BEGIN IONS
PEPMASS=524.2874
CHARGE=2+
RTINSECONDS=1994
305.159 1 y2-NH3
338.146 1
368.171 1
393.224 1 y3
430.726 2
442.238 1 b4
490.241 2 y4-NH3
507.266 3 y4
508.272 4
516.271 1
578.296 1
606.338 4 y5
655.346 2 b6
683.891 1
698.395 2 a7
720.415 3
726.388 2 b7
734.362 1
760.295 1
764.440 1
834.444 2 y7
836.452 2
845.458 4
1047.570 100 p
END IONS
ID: GRDLVNAFR
Assignment confidence: 0.90
Mods: none; Share of listed intensity explained: 85%; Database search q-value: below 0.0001; Protein's organism: Flavobacterium johnsoniae

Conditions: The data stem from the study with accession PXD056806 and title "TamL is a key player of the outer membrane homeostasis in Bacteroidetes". Material from Flavobacterium johnsoniae was analysed. Experimental condition: medium: CYE medium. Cleaved with trypsin. Instrument: timsTOF Pro.